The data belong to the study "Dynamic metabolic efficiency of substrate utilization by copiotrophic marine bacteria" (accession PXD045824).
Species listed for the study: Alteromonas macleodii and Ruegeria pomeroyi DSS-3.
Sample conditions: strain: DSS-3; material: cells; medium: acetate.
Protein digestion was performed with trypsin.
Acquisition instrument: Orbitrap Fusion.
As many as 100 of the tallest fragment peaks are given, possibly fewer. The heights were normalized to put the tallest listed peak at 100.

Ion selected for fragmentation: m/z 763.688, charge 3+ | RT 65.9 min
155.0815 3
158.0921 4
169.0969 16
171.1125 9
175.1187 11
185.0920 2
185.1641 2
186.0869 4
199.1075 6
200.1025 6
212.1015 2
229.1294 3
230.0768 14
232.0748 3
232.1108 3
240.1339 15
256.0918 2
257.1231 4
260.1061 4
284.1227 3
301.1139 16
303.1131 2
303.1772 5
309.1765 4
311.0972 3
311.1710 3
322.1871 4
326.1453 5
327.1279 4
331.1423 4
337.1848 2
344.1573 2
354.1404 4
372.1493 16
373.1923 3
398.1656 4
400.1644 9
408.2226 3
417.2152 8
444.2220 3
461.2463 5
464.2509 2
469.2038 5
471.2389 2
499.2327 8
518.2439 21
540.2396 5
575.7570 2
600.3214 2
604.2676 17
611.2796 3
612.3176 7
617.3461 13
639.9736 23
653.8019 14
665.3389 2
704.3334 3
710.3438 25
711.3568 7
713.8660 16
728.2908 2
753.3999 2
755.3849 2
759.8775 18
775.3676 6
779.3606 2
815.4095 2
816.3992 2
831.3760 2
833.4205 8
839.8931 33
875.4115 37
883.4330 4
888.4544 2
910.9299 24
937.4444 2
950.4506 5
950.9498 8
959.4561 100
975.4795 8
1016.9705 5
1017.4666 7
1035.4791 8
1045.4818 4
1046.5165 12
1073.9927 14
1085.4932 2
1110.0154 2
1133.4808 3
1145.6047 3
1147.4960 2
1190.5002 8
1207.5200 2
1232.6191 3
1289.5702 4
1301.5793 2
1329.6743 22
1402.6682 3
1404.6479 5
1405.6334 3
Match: AAGGDPAAC[+57.0215]VLVGDSDTDRNTAR, 99%
Mods: carbamidomethylation on C9; Molecular formula: C90H149N31O37S; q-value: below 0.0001; Protein match: phosphoglycolate phosphatase (gph-2, Q5LPQ2); Observed mass: 2288.042 Da; Residues the ladder does not order: S15-D16, T17-D18, N20-A22
Assignments: {"158.0921": "y1-17", "169.0969": "internal PA", "175.1187": "y1", "186.0869": "internal AGG", "200.1025": "b3", "229.1294": "y2-17", "230.0768": "internal GGD", "232.0748": "internal AC[+57.0215]", "232.1108": "internal C[+57.0215]V-28", "240.1339": "internal PAA", "257.1231": "b4", "260.1061": "internal C[+57.0215]V", "284.1227": "internal DPA", "301.1139": "internal AGGD", "303.1131": "internal AAC[+57.0215]", "309.1765": "y5(2+)", "327.1279": "internal GGDP", "331.1423": "internal AC[+57.0215]V", "344.1573": "a5", "354.1404": "b5-18", "372.1493": "b5", "373.1923": "internal C[+57.0215]VL", "400.1644": "internal PAAC[+57.0215]", "417.2152": "y7(2+)", "444.2220": "y4-17", "461.2463": "y4", "469.2038": "b6", "499.2327": "internal PAAC[+57.0215]V", "518.2439": "y9(2+)", "540.2396": "b7", "575.7570": "y10(2+)", "600.3214": "y5-17", "604.2676": "y11(2+)", "611.2796": "b8", "612.3176": "internal PAAC[+57.0215]VL", "617.3461": "y5", "653.8019": "y12(2+)", "710.3438": "y13(2+)", "759.8775": "y14(2+)", "815.4095": "y7-18", "816.3992": "y7-17", "831.3760": "y15-17(2+)", "833.4205": "y7", "839.8931": "y15(2+)", "875.4115": "y16(2+)", "910.9299": "y17(2+)", "950.4506": "y18-18(2+)", "950.9498": "y18-17(2+)", "959.4561": "y18(2+)", "1016.9705": "y19(2+)", "1017.4666": "y9-18", "1035.4791": "y9", "1045.4818": "y20(2+)", "1073.9927": "y21(2+)", "1133.4808": "y10-17", "1190.5002": "y11-17", "1207.5200": "y11", "1289.5702": "y12-17"}